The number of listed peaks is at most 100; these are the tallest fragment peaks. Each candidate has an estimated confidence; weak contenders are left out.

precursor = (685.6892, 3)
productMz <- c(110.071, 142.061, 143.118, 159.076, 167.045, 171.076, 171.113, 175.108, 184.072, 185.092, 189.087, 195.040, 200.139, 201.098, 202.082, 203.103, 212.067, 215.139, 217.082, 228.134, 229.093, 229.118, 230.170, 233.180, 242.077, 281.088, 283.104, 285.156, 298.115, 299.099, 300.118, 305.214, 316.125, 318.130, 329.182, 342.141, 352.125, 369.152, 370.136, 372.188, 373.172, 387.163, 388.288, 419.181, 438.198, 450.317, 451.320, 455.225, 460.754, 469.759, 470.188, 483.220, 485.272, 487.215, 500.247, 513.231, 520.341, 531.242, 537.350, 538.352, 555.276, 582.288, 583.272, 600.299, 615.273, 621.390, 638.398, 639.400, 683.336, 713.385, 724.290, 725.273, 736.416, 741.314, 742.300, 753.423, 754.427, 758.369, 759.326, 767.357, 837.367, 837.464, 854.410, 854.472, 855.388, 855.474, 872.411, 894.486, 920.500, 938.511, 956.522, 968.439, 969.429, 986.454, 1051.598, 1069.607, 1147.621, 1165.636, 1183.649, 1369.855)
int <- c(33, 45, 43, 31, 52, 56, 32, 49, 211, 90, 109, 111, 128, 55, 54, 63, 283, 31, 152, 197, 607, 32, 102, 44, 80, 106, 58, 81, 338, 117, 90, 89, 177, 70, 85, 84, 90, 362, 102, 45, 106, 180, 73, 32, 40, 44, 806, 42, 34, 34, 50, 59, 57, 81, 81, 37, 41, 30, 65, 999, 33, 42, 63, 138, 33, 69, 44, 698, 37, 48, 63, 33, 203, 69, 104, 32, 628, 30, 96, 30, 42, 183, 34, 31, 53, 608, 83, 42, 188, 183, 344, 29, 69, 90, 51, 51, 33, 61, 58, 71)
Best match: NNSAIDSGINLTTDTSK(+304.21)
Probability correct: 0.99
PTMs: a TMTpro tag on K17
Elemental formula: C78[13C]7H144N22[15N]2O34
Precursor mass error: +0.3 ppm
Bond coverage: 14 of 16
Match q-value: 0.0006
Species: Rattus norvegicus
Measured neutral mass: 2054.046 Da
Assignments:
y(1): 451.320
y(2): 538.352
y(3): 639.400
y(4): 754.427
y(5): 855.474
y(6): 956.522
y(7): 1069.607
y(8): 1183.649
b(2): 229.093
b(3): 316.125
b(4): 387.163
b(5): 500.247
b(6): 615.273
b(8): 759.326
b(9): 872.411
b(10): 986.454
y(2)-H2O: 520.341
y(3)-H2O: 621.390
y(4)-H2O: 736.416
y(5)-H2O: 837.464
y(6)-H2O: 938.511
y(6)-H2O++: 469.759
y(7)-H2O: 1051.598
y(8)-H2O: 1165.636
b(2)-NH3: 212.067
b(3)-H2O: 298.115
b(3)-NH3: 299.099
b(4)-H2O: 369.152
b(4)-NH3: 370.136
b(5)-NH3: 483.220
b(8)-H2O: 741.314
b(8)-NH3: 742.300
b(9)-NH3: 855.388
b(10)-H2O: 968.439
b(10)-NH3: 969.429
a(2): 201.098
internal-GI-CO: 143.118
internal-SA: 159.076
internal-TS-H2O: 171.076
internal-GI: 171.113
internal-TT-CO: 175.108
internal-NS-H2O: 184.072
internal-TT-H2O: 185.092
internal-TS: 189.087
internal-IN-CO: 200.139
internal-NS: 202.082
internal-TT: 203.103
internal-LT: 215.139
internal-TD: 217.082
internal-IN: 228.134
internal-ID: 229.118
internal-GIN: 285.156
internal-TTD-H2O: 300.118
internal-TTD: 318.130
internal-NLT: 329.182
internal-SGIN: 372.188
internal-IDSG: 373.172
tag ion: 305.214

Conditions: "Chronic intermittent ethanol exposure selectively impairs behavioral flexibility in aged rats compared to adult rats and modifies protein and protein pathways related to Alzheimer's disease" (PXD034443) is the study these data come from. Organism: Rattus norvegicus. Conditions of this sample: material: hippocampus; time: young adult (8 weeks old at start); tmt mix: ethanol gavage and water gavage rats; fraction: 14. Protein cleavage by trypsin. Spectrometer: Q Exactive HF.